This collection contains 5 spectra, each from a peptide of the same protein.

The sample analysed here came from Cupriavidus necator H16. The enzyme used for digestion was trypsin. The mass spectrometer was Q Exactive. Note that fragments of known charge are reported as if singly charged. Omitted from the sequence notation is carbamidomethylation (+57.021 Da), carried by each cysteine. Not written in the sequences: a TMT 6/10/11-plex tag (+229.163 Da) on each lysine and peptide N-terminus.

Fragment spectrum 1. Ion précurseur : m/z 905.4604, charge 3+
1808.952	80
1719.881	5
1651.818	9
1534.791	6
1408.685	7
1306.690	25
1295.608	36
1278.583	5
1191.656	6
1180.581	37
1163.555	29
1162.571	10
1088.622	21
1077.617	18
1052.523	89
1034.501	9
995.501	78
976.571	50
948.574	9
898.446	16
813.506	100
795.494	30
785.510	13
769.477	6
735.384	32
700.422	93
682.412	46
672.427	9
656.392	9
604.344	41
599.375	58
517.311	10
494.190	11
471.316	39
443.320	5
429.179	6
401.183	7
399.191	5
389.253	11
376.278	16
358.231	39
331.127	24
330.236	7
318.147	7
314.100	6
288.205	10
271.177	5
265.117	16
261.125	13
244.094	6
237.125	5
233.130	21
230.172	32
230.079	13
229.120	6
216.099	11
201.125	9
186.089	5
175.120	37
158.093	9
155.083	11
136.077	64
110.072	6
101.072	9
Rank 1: QIQTLYTNDLDQGPYMSQTLR
Certainty: very high
Peak labels: 175.120 y1, 288.205 y2, 389.253 y3, 517.311 y4, 604.344 y5, 735.384 y6, 898.446 y7, 995.501 y8, 1052.523 y9, 1180.581 y10, 1295.608 y11, 1408.685 y12, 358.231 b1, 471.316 b2, 599.375 b3, 700.422 b4, 813.506 b5, 976.571 b6, 1077.617 b7, 1191.656 b8, 1306.690 b9, 1534.791 b11, 1719.881 b13, 158.093 y1-NH3, 271.177 y2-NH3, 1162.571 y10-H2O, 1163.555 y10-NH3, 1278.583 y11-NH3, 682.412 b4-H2O, 795.494 b5-H2O, 330.236 a1, 443.320 a2, 672.427 a4, 785.510 a5, 948.574 a6, 155.083 internal GP, 186.089 internal QG, 201.125 internal DL-CO, 216.099 internal TN, 229.120 internal DL, 230.079 internal ND, 233.130 internal PY-CO, 237.125 internal YT-CO, 244.094 internal DQ, 261.125 internal PY, 265.117 internal YT, 318.147 internal GPY, 331.127 internal TND, 494.190 internal YTND, 101.072 immonium Q, 136.077 immonium Y, 230.172 intact tag

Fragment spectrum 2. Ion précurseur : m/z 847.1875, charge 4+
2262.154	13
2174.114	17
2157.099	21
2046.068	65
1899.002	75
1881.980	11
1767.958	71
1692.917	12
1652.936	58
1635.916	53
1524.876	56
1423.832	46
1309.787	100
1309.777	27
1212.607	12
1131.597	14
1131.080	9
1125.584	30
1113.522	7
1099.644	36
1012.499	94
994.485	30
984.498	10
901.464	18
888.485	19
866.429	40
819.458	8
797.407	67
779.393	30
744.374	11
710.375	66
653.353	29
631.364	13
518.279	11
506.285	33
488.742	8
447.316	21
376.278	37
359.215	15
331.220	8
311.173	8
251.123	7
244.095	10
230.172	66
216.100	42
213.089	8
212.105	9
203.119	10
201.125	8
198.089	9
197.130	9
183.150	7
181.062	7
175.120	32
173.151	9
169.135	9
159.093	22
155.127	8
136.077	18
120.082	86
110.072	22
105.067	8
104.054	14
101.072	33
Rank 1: EFFGSSQLSQFMDQTNPLSEITHKR
Certainty: very high
Peak labels: 175.120 y1, 1099.644 y7, 1309.777 y9, 1423.832 y10, 1524.876 y11, 1652.936 y12, 1767.958 y13, 1899.002 y14, 2046.068 y15, 2174.114 y16, 1131.080 y17 2+, 359.215 b1, 506.285 b2, 653.353 b3, 710.375 b4, 797.407 b5, 1012.499 b7, 1125.584 b8, 1212.607 b9, 1635.916 y12-NH3, 1881.980 y14-NH3, 2157.099 y16-NH3, 779.393 b5-H2O, 866.429 b6-H2O, 994.485 b7-H2O, 331.220 a1, 984.498 a7, 198.089 internal SQ-H2O, 201.125 internal LS, 212.105 internal NP, 216.100 internal SQ, 244.095 internal DQ, 101.072 immonium Q, 104.054 immonium M, 110.072 immonium H, 120.082 immonium F, 230.172 intact tag

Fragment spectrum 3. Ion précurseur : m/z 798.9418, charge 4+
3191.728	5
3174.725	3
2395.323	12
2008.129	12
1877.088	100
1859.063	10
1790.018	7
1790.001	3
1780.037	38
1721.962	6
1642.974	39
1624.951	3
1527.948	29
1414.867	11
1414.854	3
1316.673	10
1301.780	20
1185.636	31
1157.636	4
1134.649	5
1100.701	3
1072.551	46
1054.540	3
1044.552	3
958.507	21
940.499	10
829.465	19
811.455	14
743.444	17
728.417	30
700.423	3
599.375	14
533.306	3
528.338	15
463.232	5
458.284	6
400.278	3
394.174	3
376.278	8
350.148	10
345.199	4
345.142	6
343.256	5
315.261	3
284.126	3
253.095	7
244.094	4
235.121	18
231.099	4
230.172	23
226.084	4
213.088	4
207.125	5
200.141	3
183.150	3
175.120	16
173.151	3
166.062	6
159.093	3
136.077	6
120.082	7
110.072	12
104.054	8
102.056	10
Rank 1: LGQAETENLMPHDLINSKPISSAIR
Certainty: very high
Peak labels: 175.120 y1, 533.306 y5, 743.444 y7, 1100.701 y8, 1301.780 y10, 1414.854 y11, 1527.948 y12, 1642.974 y13, 1780.037 y14, 1877.088 y15, 2008.129 y16, 343.256 b1, 400.278 b2, 528.338 b3, 599.375 b4, 728.417 b5, 829.465 b6, 958.507 b7, 1072.551 b8, 1185.636 b9, 1316.673 b10, 1624.951 y13-H2O, 1859.063 y15-H2O, 811.455 b6-H2O, 940.499 b7-H2O, 1054.540 b8-H2O, 315.261 a1, 700.423 a5, 1044.552 a8, 1157.636 a9, 207.125 internal PH-CO, 213.088 internal ET-H2O, 226.084 internal EN-H2O, 231.099 internal ET, 235.121 internal PH, 244.094 internal EN, 253.095 internal HD, 345.142 internal TEN, 350.148 internal PHD, 463.232 internal PHDL, 102.056 immonium E, 104.054 immonium M, 110.072 immonium H, 230.172 intact tag

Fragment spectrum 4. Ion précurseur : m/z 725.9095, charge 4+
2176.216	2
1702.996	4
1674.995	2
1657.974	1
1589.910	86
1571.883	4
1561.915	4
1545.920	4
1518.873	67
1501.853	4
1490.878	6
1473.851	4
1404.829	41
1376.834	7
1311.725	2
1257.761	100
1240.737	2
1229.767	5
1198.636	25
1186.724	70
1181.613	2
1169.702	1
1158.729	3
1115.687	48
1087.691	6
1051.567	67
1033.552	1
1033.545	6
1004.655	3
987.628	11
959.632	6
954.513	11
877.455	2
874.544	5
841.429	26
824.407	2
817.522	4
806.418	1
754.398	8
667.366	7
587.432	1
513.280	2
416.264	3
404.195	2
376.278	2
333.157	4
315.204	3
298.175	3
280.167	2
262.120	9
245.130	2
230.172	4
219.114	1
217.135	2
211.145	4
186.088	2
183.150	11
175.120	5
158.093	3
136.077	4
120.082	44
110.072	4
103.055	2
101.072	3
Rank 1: KTEGLQAAFNAIFPISSHNGLAR
Certainty: very high
Peak labels: 175.120 y1, 416.264 y4, 667.366 y6, 754.398 y7, 841.429 y8, 954.513 y9, 1051.567 y10, 1198.636 y11, 1311.725 y12, 587.432 b1, 817.522 b3, 874.544 b4, 987.628 b5, 1115.687 b6, 1186.724 b7, 1257.761 b8, 1404.829 b9, 1518.873 b10, 1589.910 b11, 1702.996 b12, 158.093 y1-NH3, 513.280 y5-NH3, 824.407 y8-NH3, 1033.552 y10-H2O, 1181.613 y11-NH3, 1169.702 b7-NH3, 1240.737 b8-NH3, 1501.853 b10-NH3, 959.632 a5, 1087.691 a6, 1158.729 a7, 1229.767 a8, 1376.834 a9, 1490.878 a10, 1561.915 a11, 1674.995 a12, 183.150 internal PI-CO, 186.088 internal NA, 211.145 internal PI, 217.135 internal FP-CO, 219.114 internal AF, 245.130 internal FP, 262.120 internal FN, 280.167 internal PIS-H2O, 298.175 internal PIS, 333.157 internal AFN, 404.195 internal AAFN, 101.072 immonium Q, 110.072 immonium H, 120.082 immonium F, 230.172 intact tag

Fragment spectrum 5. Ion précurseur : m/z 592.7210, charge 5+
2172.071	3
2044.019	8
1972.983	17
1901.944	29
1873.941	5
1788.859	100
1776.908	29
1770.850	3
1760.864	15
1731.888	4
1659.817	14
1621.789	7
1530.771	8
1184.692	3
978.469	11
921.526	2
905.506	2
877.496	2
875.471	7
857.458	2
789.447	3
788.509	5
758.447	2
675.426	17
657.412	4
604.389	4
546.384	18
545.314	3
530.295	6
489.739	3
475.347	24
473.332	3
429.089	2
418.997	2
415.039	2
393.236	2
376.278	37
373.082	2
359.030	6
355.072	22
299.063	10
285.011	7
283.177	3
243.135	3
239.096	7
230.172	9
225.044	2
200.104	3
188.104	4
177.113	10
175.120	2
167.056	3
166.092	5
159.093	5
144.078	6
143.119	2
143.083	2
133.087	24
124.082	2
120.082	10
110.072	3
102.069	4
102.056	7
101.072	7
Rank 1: YHWFDIRPADEELAAQLEAVK
Certainty: very high
Peak labels: 376.278 y1, 475.347 y2, 546.384 y3, 675.426 y4, 788.509 y5, 393.236 b1, 530.295 b2, 978.469 b5, 489.739 b5 2+, 1530.771 b10, 1659.817 b11, 1788.859 b12, 1901.944 b13, 1972.983 b14, 2044.019 b15, 2172.071 b16, 657.412 y4-H2O, 1770.850 b12-H2O, 1760.864 a12, 1873.941 a13, 143.083 internal AA, 200.104 internal AQ, 243.135 internal EL, 101.072 immonium Q, 102.056 immonium E, 110.072 immonium H, 120.082 immonium F, 159.093 immonium W, 230.172 intact tag

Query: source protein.
DNA-directed RNA polymerase subunit beta (rpoB, Q0K606).

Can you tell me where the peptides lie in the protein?
KTEGLQAAFNAIFPISSHNGLAR (49-71), QIQTLYTNDLDQGPYMSQTLR (336-356), LGQAETENLMPHDLINSKPISSAIR (483-507), EFFGSSQLSQFMDQTNPLSEITHKR (508-532), YHWFDIRPADEELAAQLEAVK (1014-1034).

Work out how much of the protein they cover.
8% (115 of 1368 residues).